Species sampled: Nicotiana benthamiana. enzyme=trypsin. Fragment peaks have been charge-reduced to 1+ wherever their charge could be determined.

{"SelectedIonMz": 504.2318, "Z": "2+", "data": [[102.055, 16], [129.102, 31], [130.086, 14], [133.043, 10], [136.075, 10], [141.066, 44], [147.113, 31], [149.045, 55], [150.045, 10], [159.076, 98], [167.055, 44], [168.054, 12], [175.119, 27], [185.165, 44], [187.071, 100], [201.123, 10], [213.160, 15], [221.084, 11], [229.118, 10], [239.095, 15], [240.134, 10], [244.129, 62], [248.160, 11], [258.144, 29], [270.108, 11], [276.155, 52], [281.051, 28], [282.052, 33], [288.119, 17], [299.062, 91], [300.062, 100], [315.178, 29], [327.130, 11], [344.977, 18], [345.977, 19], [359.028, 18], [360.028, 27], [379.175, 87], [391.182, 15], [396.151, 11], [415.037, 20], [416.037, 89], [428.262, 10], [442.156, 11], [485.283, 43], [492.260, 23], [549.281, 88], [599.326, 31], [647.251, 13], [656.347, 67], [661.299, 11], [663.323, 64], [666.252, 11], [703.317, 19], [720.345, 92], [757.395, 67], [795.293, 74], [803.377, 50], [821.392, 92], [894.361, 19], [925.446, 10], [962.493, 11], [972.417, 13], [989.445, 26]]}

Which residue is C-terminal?
That is arginine (R).

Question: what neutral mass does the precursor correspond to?
1006.449 Da, the result of (m/z minus 1.00728) times 2.

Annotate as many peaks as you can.
- b2, 187.071
- a2, 159.076
- y7, 720.345
- y8, 821.392
- y5, 549.281
- y3, 379.175
- y8-64, 757.395
- y7-64, 656.347
- y6, 663.323
- y8-18, 803.377
- y5-64, 485.283
- y6-64, 599.326
- y3-64, 315.178
- y1, 175.119
- y4, 492.260
- y7-17, 703.317
- b3, 288.119
- imm(E), 102.055
- b3-18, 270.108
- b5-17, 442.156
- b4-18, 327.130
- y4-64, 428.262

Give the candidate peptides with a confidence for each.
GETGNGLGM(ox)R [0.99]